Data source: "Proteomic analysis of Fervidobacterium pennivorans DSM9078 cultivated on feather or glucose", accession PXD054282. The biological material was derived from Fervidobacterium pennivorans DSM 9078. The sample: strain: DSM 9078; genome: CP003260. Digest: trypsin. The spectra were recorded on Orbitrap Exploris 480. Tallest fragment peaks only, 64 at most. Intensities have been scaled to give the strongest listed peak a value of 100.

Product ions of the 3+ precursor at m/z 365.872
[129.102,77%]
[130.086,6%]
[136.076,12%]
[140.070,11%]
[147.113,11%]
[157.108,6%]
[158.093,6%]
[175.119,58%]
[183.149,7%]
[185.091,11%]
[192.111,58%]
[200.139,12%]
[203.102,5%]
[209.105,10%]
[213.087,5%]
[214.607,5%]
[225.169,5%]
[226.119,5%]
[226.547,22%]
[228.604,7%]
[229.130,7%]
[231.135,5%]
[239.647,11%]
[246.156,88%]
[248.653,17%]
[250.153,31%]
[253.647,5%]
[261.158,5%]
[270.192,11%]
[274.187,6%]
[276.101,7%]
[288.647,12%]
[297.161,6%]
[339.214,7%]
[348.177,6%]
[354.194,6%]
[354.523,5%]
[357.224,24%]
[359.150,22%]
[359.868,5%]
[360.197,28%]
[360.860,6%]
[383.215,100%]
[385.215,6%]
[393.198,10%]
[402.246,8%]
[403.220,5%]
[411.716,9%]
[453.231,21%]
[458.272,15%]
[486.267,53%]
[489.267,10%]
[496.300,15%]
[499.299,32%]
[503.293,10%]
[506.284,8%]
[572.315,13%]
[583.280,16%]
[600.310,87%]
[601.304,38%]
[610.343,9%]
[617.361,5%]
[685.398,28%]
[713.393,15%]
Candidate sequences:
- RLSENLHAR (0.99)
Modified residues: none; Chemical formula: C45H78N18O14; Cleavages seen: 7 of 8; Protein: Dinitrogenase iron-molybdenum cofactor biosynthesis domain-containing protein (Ferpe_1872, H9UEH8); Protein's organism: Fervidobacterium pennivorans; Precursor neutral mass: 1094.594 Da; Residues whose order the peaks leave open: R1-L2
Explained peaks:
[129.102,77%] unknown
[130.086,6%] unknown
[136.076,12%] unknown
[140.070,11%] unknown
[147.113,11%] unknown
[157.108,6%] y1-H2O
[158.093,6%] y1-NH3
[175.119,58%] y1
[183.149,7%] unknown
[185.091,11%] unknown
[192.111,58%] y3++
[200.139,12%] unknown
[203.102,5%] unknown
[209.105,10%] internal HA
[213.087,5%] unknown
[214.607,5%] unknown
[225.169,5%] unknown
[226.119,5%] unknown
[226.547,22%] unknown
[228.604,7%] unknown
[229.130,7%] y2-NH3
[231.135,5%] unknown
[239.647,11%] unknown
[246.156,88%] y2
[248.653,17%] y4++
[250.153,31%] unknown
[253.647,5%] unknown
[261.158,5%] unknown
[270.192,11%] b2
[274.187,6%] unknown
[276.101,7%] unknown
[288.647,12%] unknown
[297.161,6%] y5-NH3++
[339.214,7%] b3-H2O
[348.177,6%] unknown
[354.194,6%] unknown
[354.523,5%] unknown
[357.224,24%] b3
[359.150,22%] unknown
[359.868,5%] precursor-H2O+++
[360.197,28%] precursor-NH3+++
[360.860,6%] unknown
[383.215,100%] y3
[385.215,6%] unknown
[393.198,10%] unknown
[402.246,8%] unknown
[403.220,5%] unknown
[411.716,9%] unknown
[453.231,21%] unknown
[458.272,15%] a4
[486.267,53%] b4
[489.267,10%] unknown
[496.300,15%] y4
[499.299,32%] unknown
[503.293,10%] unknown
[506.284,8%] unknown
[572.315,13%] a5
[583.280,16%] b5-NH3
[600.310,87%] b5
[601.304,38%] unknown
[610.343,9%] y5
[617.361,5%] unknown
[685.398,28%] a6
[713.393,15%] b6